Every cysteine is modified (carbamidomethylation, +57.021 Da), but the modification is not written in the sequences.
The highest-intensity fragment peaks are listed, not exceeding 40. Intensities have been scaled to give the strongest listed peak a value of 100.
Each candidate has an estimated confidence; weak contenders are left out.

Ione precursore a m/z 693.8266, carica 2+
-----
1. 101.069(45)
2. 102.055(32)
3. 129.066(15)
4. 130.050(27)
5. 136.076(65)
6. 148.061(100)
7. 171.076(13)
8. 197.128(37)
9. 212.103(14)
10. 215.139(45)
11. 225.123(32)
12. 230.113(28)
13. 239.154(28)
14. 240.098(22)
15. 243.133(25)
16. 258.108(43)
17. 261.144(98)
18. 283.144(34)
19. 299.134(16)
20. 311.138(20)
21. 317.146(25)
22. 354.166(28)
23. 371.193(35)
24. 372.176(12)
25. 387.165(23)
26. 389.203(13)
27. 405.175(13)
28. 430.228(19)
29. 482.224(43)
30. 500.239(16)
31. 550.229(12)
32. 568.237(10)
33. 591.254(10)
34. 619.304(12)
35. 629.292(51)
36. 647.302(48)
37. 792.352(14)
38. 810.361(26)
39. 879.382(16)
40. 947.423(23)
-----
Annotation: 148.061 y1, 261.144 y2, 389.203 y3, 243.133 b2, 372.176 b3, 500.239 b4, 647.302 b5, 810.361 b6, 130.050 y1-18, 371.193 y3-18, 225.123 b2-18, 354.166 b3-18, 482.224 b4-18, 629.292 b5-18, 792.352 b6-18, 879.382 b7-18, 102.055 a1, 215.139 a2, 619.304 a5, 212.103 int TQ-18, 230.113 int TQ, 240.098 int EQ-18, 258.108 int EQ, 283.144 int FY-28, 299.134 int STQ-18, 311.138 int FY, 317.146 int STQ, 387.165 int EQF-18, 405.175 int EQF, 430.228 int STQI, 568.237 int EQFY, 101.069 Imm-Q, 136.076 Imm-Y
First choice: EIEQFYSTQIE
Est. probability: 99%
Chemical formula: C62H91N13O23 | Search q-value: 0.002 | Precursor neutral mass: 1385.639 Da | Cleavage: one end was not made by the enzyme | Residues the ladder does not order: E1-I2, S7-T8

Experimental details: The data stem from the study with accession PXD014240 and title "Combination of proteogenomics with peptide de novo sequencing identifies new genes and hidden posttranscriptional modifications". Derived from Sordaria macrospora. Sample conditions: strain: R19027 (wild type); genotype: wild type; genome: PRJNA391581; material: mycelium; time: 7 days; medium: BMM liquid medium; method: trypsin digestion, pH 8. The enzyme used for digestion was trypsin.